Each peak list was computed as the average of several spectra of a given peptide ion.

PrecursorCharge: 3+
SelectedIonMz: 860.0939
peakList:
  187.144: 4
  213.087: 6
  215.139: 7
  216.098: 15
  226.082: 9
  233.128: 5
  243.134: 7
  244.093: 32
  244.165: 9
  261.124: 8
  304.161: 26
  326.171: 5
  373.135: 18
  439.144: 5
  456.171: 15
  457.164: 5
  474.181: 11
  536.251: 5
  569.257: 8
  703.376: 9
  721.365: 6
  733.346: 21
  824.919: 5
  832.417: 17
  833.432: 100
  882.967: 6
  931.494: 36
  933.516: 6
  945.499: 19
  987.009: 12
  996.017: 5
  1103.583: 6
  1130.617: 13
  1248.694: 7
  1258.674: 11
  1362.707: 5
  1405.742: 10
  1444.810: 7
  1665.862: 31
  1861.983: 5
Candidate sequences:
1. NEETLEPVPYFQK(cm)LVSNIDER - fairly high
Monoisotopic mass: 2577.2599 Da
Species: Escherichia coli
Marked peaks: 304.161 = y2; 733.346 = y6; 832.417 = y7; 945.499 = y8; 244.093 = b2; 373.135 = b3; 474.181 = b4; 824.919 = y13-H2O++; 226.082 = b2-H2O; 456.171 = b4-H2O; 569.257 = b5-H2O; 216.098 = a2; 326.171 = int(EPV); 536.251 = int(PYFQ)

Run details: Derived from Escherichia coli. Fragmentation technique: HCD.